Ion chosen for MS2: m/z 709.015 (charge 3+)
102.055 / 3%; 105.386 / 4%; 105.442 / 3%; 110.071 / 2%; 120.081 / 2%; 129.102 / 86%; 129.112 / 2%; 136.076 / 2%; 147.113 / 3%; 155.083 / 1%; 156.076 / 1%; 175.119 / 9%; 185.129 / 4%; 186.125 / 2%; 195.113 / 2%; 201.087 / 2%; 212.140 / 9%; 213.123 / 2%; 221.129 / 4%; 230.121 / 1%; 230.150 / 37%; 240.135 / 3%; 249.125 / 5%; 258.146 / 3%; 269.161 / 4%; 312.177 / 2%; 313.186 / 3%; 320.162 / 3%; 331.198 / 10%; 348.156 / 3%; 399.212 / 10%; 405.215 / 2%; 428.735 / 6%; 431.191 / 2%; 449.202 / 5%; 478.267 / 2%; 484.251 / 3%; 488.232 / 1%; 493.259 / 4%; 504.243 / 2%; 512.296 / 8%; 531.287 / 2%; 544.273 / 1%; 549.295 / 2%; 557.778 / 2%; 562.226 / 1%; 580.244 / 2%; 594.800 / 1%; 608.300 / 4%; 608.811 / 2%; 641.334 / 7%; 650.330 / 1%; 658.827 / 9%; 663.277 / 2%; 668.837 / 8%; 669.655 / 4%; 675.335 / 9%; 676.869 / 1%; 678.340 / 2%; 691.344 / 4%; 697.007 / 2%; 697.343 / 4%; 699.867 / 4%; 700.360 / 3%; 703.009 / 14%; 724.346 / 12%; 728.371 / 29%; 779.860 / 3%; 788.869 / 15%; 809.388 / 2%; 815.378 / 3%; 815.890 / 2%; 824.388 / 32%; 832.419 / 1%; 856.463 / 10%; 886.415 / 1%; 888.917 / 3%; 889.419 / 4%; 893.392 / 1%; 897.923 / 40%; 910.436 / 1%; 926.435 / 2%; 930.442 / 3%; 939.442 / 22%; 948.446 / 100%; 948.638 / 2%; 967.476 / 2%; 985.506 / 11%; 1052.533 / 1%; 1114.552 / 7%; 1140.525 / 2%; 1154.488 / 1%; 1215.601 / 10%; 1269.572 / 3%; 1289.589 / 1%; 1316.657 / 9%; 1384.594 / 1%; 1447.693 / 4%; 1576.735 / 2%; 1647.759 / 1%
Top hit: TKTFAEMTTEEKSEISHR
How sure: 99%
Competing matches: n/a
PTMs: none
Formula: C89H145N25O33S
Calculated mass: 2124.0157 Da
Intensity explained: 73%
Cleavages seen: 17 of 17
Ions assigned: 175.119 [y1]; 312.177 [y2]; 399.212 [y3]; 512.296 [y4]; 641.334 [y5]; 728.371 [y6]; 856.463 [y7]; 428.735 [y7++]; 985.506 [y8]; 493.259 [y8++]; 1114.552 [y9]; 557.778 [y9++]; 1215.601 [y10]; 608.300 [y10++]; 1316.657 [y11]; 658.827 [y11++]; 1447.693 [y12]; 724.346 [y12++]; 1576.735 [y13]; 788.869 [y13++]; 1647.759 [y14]; 824.388 [y14++]; 897.923 [y15++]; 948.446 [y16++]; 675.335 [y17+++]; 230.150 [b2]; 331.198 [b3]; 478.267 [b4]; 809.388 [b7]; 910.436 [b8]; 1140.525 [b10]; 1269.572 [b11]; 484.251 [y8-H2O++]; 779.860 [y13-H2O++]; 815.378 [y14-H2O++]; 888.917 [y15-H2O++]; 939.442 [y16-H2O++]; 212.140 [b2-H2O]; 213.123 [b2-NH3]; 313.186 [b3-H2O]; 703.009 [prec-H2O+++]; 201.087 [AE internal]; 221.129 [TF-CO internal]; 240.135 [EK-H2O internal]; 249.125 [TF internal]; 258.146 [EK internal]; 320.162 [TFA internal]; 348.156 [FAE internal]; 449.202 [TFAE internal]; 102.055 [Imm-E]; 110.071 [Imm-H]; 120.081 [Imm-F]; 889.419 [y15-H2O++ isotope]

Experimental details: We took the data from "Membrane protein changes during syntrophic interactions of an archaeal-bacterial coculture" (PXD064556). Organisms in this study: Nitratidesulfovibrio vulgaris str. Hildenborough and Methanococcus maripaludis S2. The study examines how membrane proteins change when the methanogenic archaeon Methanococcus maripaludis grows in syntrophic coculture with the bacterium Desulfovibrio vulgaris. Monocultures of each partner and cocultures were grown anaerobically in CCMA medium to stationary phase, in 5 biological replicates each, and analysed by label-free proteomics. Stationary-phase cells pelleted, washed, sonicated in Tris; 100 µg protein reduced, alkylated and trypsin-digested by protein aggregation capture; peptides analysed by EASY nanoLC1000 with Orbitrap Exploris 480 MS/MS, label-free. The sample: treatment: monoculture; material: whole cells; medium: CCMA medium, anaerobic, 37 °C; time: stationary phase. Cleaved with trypsin. Setup: Orbitrap Exploris 480, HCD.